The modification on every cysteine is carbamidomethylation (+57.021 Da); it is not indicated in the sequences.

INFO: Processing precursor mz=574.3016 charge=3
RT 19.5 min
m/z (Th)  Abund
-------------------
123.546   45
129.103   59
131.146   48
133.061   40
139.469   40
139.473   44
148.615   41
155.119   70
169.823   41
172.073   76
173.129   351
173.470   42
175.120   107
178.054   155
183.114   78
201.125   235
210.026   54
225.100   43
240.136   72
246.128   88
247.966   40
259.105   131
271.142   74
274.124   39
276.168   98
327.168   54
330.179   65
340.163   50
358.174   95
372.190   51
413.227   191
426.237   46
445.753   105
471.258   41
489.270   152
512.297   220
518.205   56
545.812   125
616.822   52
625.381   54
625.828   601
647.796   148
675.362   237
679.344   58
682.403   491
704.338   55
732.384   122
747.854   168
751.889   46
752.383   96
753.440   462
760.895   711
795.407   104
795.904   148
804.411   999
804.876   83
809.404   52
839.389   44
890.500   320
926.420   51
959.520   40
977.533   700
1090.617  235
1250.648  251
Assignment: LSGNVCISHAGIVHTR
Confidence in the match: high
Monoisotopic mass: 1719.8839 Da
Error: -0.5 ppm
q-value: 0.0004
Precursor neutral mass: 1719.883 Da
Residues the ladder does not order: none
Marked peaks: y1 175.120, y2 276.168, y3 413.227, y4 512.297, y5 625.381, y6 682.403, y7 753.440, y8 890.500, y8++ 445.753, y9 977.533, y9++ 489.270, y10 1090.617, y10++ 545.812, y11 1250.648, y11++ 625.828, y12++ 675.362, y13++ 732.384, y14++ 760.895, y15++ 804.411, b2 201.125, b4 372.190, b5 471.258, y9-H2O 959.520, y11-H2O++ 616.822, y14-H2O++ 751.889, y14-NH3++ 752.383, y15-H2O++ 795.407, y15-NH3++ 795.904, b2-H2O 183.114, b3-H2O 240.136, a2 173.129, internal-GN 172.073, internal-SH 225.100, internal-CI-CO 246.128, internal-SGN 259.105, internal-GNV 271.142, internal-CI 274.124, internal-SGNV 358.174

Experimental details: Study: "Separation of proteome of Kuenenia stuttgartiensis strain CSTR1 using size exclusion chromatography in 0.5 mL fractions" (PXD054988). Sampled organism(s): Candidatus Kuenenia stuttgartensis. Cell extract of the anammox bacterium Kuenenia stuttgartiensis strain CSTR1 was separated by size exclusion chromatography into 0.5 mL fractions. Each fraction and the crude extract were analysed by shotgun proteomics to map protein elution profiles. The sample: run type: fraction series; strain: CSTR1; material: cell extract; extract: size exclusion fraction F18 (0.5 mL); fraction: F18. Protease for the digest: trypsin. MS2 spectra: HCD, acquired on Orbitrap Fusion.